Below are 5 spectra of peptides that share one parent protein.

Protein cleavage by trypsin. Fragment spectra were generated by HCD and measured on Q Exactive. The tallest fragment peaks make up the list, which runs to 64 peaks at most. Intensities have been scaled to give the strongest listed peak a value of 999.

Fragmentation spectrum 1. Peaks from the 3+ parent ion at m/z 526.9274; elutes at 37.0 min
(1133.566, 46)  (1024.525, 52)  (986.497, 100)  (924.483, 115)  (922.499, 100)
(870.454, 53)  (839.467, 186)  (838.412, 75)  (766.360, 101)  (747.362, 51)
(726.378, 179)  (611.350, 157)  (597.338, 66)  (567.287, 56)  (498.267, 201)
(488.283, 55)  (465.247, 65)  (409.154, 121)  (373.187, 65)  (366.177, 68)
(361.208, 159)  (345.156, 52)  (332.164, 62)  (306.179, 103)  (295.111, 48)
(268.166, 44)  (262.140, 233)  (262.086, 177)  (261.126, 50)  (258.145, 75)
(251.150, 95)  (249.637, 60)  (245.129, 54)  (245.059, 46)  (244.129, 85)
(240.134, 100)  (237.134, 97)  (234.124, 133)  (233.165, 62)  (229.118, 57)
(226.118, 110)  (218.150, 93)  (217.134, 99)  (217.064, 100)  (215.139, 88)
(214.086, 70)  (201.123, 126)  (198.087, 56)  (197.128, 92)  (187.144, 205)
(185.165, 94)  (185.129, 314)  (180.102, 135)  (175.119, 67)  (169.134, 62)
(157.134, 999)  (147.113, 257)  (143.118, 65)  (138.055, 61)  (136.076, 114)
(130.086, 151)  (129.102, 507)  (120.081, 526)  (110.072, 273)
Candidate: ALM[+15.9949]NFM[+15.9949]LDLHVDK, 0.99
Identified fragments:
imm. H 110.072
imm. F 120.081
y1-H2O 129.102
y1-NH3 130.086
y1 147.113
a2 157.134
b2 185.129
int(LD-CO) 201.123
int(LD) 229.118
int(HV) 237.134
y2-H2O 244.129
y4^2 249.637
int(LH) 251.150
int(LM[+15.9949]) 261.126
int(M[+15.9949]N) 262.086
y2 262.140
b3-CH4SO 268.166
int(FM[+15.9949]) 295.111
y5^2 306.179
b3 332.164
y3 361.208
int(DLH) 366.177
int(M[+15.9949]NF) 409.154
int(DLHV) 465.247
y4 498.267
y9^2 567.287
y5 611.350
y6 726.378
y7 839.467
y8-CH4SO 922.499
y8 986.497
y9 1133.566

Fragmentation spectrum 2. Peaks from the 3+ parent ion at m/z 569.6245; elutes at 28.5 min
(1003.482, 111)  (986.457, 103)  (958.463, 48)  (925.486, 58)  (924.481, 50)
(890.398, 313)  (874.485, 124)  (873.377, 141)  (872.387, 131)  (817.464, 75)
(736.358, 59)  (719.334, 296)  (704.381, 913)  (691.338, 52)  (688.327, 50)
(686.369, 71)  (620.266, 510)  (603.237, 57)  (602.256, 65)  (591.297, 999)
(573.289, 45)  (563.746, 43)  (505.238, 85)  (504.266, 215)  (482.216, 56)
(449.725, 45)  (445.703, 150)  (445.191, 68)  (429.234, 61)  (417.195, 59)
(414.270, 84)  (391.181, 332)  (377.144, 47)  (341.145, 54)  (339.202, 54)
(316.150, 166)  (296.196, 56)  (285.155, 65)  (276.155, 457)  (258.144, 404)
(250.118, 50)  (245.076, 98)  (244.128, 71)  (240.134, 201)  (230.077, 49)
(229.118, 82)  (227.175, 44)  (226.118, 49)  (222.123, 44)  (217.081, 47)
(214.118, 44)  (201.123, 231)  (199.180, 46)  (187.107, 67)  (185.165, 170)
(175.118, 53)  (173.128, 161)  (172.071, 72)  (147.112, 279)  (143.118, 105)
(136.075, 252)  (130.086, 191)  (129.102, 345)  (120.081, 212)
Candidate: KDNFDVNGLLSLDEK, 0.99
Identified fragments:
imm. F 120.081
y1-H2O 129.102
y1-NH3 130.086
y1 147.112
int(NG) 172.071
int(LS-CO) 173.128
int(LL-CO) 199.180
int(LS) 201.123
int(VN) 214.118
int(DE-CO) 217.081
b2-H2O 226.118
int(LL) 227.175
int(LD) 229.118
int(DN) 230.077
b2 244.128
int(DE) 245.076
y2-H2O 258.144
y2 276.155
int(NGL) 285.155
int(SLD) 316.150
b3-NH3 341.145
int(DNF) 377.144
y3 391.181
b7^2 417.195
y8-NH3^2 429.234
int(SLDE) 445.191
b8^2 445.703
y4 504.266
b4 505.238
y5-H2O 573.289
y5 591.297
b5-H2O 602.256
b5-NH3 603.237
b5 620.266
y6-H2O 686.369
a6 691.338
y6 704.381
b6 719.334
y7 817.464
b8-H2O 872.387
b8-NH3 873.377
y8 874.485
b8 890.398
b9-NH3 986.457
b9 1003.482

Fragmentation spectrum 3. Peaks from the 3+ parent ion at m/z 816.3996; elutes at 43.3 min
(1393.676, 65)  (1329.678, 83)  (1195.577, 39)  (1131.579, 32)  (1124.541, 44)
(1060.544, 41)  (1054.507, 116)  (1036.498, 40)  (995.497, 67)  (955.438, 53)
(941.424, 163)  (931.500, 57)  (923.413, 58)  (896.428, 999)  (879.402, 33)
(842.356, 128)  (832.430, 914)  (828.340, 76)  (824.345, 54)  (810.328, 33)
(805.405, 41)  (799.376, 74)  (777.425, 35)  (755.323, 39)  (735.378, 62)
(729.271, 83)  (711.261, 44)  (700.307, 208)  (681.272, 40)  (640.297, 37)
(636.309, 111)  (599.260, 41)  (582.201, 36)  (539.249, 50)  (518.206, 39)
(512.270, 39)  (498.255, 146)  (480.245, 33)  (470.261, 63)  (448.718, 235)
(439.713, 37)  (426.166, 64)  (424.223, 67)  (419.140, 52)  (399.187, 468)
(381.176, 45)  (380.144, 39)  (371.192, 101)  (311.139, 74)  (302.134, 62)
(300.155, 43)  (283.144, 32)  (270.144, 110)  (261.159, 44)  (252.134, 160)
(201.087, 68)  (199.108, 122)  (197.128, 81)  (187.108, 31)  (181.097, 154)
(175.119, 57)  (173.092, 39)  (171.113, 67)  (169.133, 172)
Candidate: VSDTDYFLIPTAEVPVTNM[+15.9949]YR, 0.99
Identified fragments:
int(VP-CO) 169.133
int(PT-CO) 171.113
int(TA) 173.092
y1 175.119
int(PT-H2O) 181.097
b2 187.108
int(VP) 197.128
int(PT) 199.108
int(AE) 201.087
int(PTA-H2O) 252.134
int(FL) 261.159
int(PTA) 270.144
int(YF-CO) 283.144
int(AEV) 300.155
b3 302.134
int(YF) 311.139
int(TDY) 380.144
int(PTAE) 399.187
int(SDTD) 419.140
int(YFL) 424.223
int(DYF) 426.166
y7-H2O^2 439.713
y7^2 448.718
y8^2 498.255
b5 518.206
int(DYFL) 539.249
y4 599.260
y5-CH4SO 636.309
y11-NH3^2 640.297
b6 681.272
y5 700.307
y6-CH4SO 735.378
y6 799.376
b7-H2O 810.328
b7 828.340
y7-CH4SO 832.430
y7-NH3 879.402
y7 896.428
b8-H2O 923.413
y8-CH4SO 931.500
b8 941.424
y8 995.497
b9-H2O 1036.498
b9 1054.507
y9-CH4SO 1060.544
y9 1124.541
y10-CH4SO 1131.579
y10 1195.577
y12-CH4SO 1329.678
y12 1393.676

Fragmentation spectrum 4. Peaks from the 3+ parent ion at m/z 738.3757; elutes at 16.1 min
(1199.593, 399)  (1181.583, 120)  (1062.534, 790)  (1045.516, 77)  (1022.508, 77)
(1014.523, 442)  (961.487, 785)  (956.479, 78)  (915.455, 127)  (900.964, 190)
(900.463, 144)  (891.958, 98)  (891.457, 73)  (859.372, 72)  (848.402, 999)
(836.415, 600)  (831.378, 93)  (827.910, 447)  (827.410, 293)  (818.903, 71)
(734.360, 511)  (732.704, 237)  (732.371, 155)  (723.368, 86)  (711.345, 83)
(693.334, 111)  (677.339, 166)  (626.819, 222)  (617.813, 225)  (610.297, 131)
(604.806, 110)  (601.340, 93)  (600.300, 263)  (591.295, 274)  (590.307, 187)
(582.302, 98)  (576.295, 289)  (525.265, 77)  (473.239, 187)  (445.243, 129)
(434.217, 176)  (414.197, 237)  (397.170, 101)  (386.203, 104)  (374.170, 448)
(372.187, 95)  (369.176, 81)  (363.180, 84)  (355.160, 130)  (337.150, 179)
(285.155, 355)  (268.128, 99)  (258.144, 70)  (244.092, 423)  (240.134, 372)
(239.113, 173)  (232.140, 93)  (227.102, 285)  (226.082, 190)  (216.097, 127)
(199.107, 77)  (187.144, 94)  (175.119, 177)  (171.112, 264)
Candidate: GLNEKPEFVHTLNGSGVAMGR, 0.99
Identified fragments:
b2 171.112
y1 175.119
int(PE-CO) 199.107
int(NE-CO) 216.097
int(NE-H2O) 226.082
int(PE) 227.102
y2 232.140
int(HT) 239.113
int(EK-H2O) 240.134
int(NE) 244.092
int(EK) 258.144
b3-NH3 268.128
b3 285.155
y3 363.180
int(NEK) 372.187
int(PEF) 374.170
a4 386.203
b4-NH3 397.170
b4 414.197
y4 434.217
int(PEFV) 473.239
b5-NH3 525.265
b10^2 576.295
y6 590.307
y12-H2O^2 591.295
y12^2 600.300
int(PEFVH) 610.297
b11-H2O^2 617.813
b11^2 626.819
y7 677.339
int(PEFVHT) 711.345
y14^2 723.368
precursor-H2O^3 732.371
precursor-NH3^3 732.704
y8 734.360
y16-H2O^2 827.410
y16-NH3^2 827.910
y9-NH3 831.378
y16^2 836.415
y9 848.402
y17-H2O^2 891.457
y17-NH3^2 891.958
y17^2 900.463
y17^2 iso1 900.964
b8 915.455
y18-NH3^2 956.479
y10 961.487
b9 1014.523
y11-NH3 1045.516
y11 1062.534
y12-H2O 1181.583
y12 1199.593

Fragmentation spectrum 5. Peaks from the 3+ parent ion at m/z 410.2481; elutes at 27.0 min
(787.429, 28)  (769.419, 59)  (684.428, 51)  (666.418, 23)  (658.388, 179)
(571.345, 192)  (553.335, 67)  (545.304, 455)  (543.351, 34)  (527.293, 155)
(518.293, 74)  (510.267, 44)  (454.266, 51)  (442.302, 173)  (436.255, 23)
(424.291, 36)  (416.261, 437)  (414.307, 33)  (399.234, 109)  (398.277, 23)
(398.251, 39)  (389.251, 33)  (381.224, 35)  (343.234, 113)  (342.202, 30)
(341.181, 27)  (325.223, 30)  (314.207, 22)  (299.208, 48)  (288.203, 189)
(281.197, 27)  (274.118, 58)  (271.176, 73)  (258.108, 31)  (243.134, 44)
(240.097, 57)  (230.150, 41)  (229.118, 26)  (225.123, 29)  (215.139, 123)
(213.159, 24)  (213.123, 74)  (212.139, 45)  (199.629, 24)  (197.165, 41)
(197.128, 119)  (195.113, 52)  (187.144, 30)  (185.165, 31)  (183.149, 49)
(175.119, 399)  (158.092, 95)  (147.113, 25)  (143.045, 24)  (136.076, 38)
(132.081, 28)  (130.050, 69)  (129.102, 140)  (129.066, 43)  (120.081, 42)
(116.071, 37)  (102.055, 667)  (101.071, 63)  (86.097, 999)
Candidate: KTLVELEQLR, 0.99
Identified fragments:
imm. L/I 86.097
imm. Q 101.071
imm. E 102.055
y1-NH3 158.092
y1 175.119
int(LV-CO) 185.165
int(TL-CO) 187.144
int(TL-H2O) 197.128
b2-H2O 212.139
b2-NH3 213.123
int(LV) 213.159
int(TL) 215.139
int(EL-H2O) 225.123
int(VE) 229.118
b2 230.150
int(EQ-H2O) 240.097
int(EL) 243.134
int(EQ) 258.108
y2-NH3 271.176
y2 288.203
int(TLV) 314.207
b3-H2O 325.223
int(LVE) 342.202
b3 343.234
y3-H2O 398.251
y3-NH3 399.234
a4 414.307
y3 416.261
b4-H2O 424.291
b4 442.302
y4-H2O 527.293
a5 543.351
y4 545.304
b5-H2O 553.335
b5 571.345
y5 658.388
b6-H2O 666.418
b6 684.428
y6-H2O 769.419
y6 787.429

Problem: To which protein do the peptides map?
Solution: Serine--tRNA ligase (serS, A3DI04, Acetivibrio thermocellus).

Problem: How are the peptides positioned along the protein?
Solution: KDNFDVNGLLSLDEK (22-36), KTLVELEQLR (39-48), ALMNFMLDLHVDK (175-187), VSDTDYFLIPTAEVPVTNMYR (220-240), GLNEKPEFVHTLNGSGVAMGR (370-390).

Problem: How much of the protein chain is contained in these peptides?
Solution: covered=80; length=423 residues; coverage=19%